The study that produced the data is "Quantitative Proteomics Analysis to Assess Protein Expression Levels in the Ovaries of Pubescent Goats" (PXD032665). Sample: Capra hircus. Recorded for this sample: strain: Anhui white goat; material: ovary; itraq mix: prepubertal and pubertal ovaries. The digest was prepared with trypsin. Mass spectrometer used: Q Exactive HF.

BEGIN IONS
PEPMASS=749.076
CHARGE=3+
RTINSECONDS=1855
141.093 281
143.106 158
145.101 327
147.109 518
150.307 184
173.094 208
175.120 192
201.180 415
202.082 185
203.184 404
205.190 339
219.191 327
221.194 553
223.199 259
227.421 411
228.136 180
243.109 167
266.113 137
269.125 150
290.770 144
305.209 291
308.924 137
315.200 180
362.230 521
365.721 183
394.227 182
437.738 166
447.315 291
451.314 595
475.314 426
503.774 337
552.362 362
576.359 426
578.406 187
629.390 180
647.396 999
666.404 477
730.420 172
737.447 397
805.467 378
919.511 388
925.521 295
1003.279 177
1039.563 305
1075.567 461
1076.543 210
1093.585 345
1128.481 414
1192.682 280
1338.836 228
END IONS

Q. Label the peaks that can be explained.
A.
- internal-NS, 202.082
- whole tag, 305.209
- b1, 362.230
- a2, 447.315
- y1, 451.314
- b2, 475.314
- y2, 552.362
- b3, 576.359
- b4-H2O, 629.390
- b4, 647.396
- y3, 666.404
- y4, 737.447
- b6, 805.467
- b7, 919.511
- y6, 925.521
- y7, 1039.563
- b9-H2O, 1075.567
- b9-NH3, 1076.543
- b9, 1093.585

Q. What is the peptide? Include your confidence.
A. (+304.21)-GLTATGNSSLNSTANTK(+304.21)
ID confidence: 0.99

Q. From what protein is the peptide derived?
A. Zinc finger RNA-binding protein (A0A8C2RVN6), residues 563 to 579; number of other genes with the same peptide: 7.

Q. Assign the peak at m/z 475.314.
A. mz=475.314; ion=b2; description=the first 2 residues (GL), charge 1+

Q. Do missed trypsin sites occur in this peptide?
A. No missed sites.